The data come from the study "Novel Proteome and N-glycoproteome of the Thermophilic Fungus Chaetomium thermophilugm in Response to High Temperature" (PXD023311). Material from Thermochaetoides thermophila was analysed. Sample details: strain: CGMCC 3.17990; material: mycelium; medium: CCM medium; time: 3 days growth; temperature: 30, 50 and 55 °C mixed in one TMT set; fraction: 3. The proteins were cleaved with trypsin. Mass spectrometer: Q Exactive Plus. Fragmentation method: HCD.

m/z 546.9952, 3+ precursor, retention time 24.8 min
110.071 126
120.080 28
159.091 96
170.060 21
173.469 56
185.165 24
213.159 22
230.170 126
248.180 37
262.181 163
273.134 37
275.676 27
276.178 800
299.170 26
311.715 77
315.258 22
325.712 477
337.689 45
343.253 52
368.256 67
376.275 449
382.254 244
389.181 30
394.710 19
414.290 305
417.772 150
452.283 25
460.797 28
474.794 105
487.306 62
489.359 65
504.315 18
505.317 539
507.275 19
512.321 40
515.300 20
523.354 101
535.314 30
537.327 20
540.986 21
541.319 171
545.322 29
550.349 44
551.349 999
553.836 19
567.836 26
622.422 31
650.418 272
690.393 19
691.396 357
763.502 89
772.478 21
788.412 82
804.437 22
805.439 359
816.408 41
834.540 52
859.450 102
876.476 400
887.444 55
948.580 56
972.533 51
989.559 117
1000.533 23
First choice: (+229.16)-IAHVLANWEK(+229.16)
Confidence in the match: confident, 99%
PTMs: a TMT 6/10/11-plex tag on the N-terminus and a TMT 6/10/11-plex tag on K10
Chemical formula: C71[13C]8H125N17[15N]2O18
Monoisotopic mass: 1637.9659 Da
Mass error: -1.3 ppm
Intensity explained: 87%
Bonds covered: 9 of 9
Observed mass: 1637.964 Da
Stretches of unproven order: none
Peaks accounted for: b_3+ at 551.349; b_3++ at 276.178; y_2+ at 505.317; b_4++ at 325.712; y_1+ at 376.275; y_5+ at 876.476; y_4+ at 805.439; y_3+ at 691.396; b_2+ at 414.290; b_4+ at 650.418; b_5++ at 382.254; precursor-NH3+++ at 541.319; b_6++ at 417.772; immonium H at 110.071; intact tag at 230.170; y_6+ at 989.559; b_7++ at 474.794; y_5-NH3+ at 859.450; a_3+ at 523.354; immonium W at 159.091; b_5+ at 763.502; y_4-NH3+ at 788.412; y_2-H2O+ at 487.306; b_7+ at 948.580; b_6+ at 834.540; b_1+ at 343.253; y_6-NH3+ at 972.533; y_3-NH3++ at 337.689; a_4+ at 622.422; int. LAN at 299.170; b_8++ at 567.836; int. VL-CO at 185.165; int. VL at 213.159; a_1+ at 315.258; precursor-H2O+++ at 540.986; y_4-NH3++ at 394.710